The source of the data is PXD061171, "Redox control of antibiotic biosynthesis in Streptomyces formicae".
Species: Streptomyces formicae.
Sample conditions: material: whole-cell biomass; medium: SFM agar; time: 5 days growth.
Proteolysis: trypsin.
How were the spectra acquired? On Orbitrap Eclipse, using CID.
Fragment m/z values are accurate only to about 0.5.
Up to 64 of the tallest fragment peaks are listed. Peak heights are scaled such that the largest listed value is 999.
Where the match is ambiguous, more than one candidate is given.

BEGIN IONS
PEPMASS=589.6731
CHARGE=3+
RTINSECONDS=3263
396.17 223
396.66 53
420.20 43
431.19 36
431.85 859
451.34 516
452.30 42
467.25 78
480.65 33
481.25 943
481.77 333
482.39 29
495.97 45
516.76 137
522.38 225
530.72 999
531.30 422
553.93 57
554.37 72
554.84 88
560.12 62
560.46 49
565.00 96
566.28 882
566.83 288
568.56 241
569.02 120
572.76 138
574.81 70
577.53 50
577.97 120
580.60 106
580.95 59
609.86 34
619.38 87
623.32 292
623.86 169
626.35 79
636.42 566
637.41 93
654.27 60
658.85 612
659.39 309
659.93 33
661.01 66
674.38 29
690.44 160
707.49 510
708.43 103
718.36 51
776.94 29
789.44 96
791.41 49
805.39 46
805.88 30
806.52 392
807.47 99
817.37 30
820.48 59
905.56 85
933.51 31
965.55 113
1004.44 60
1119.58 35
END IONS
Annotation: {"b4++": 396.17, "b1": 420.20, "b5++": 431.85, "y1": 451.34, "y1 isotope": 452.30, "b6++": 481.25, "y2": 522.38, "b7++": 530.72, "b8++": 566.28, "y3-NH3": 619.38, "b9++": 623.32, "a3": 626.35, "y3": 636.42, "y3 isotope": 637.41, "b3": 654.27, "b10++": 658.85, "y10++": 674.38, "y4-NH3": 690.44, "y4": 707.49, "y4 isotope": 708.43, "b4": 791.41, "y5": 806.52, "y5 isotope": 807.47, "y6": 905.56}
ID: (+304.21)-DYAHAVVANAK(+304.21), probability 99%
PTMs: a TMTpro tag on the N-terminus and a TMTpro tag on K11
Formula: C67[13C]14H129N17[15N]4O22
Calculated monoisotopic mass: 1765.9972 Da
From protein: Serine hydroxymethyltransferase (glyA, A0A291QEP3)
Position in protein: 294-304
Neutral mass: 1765.997 Da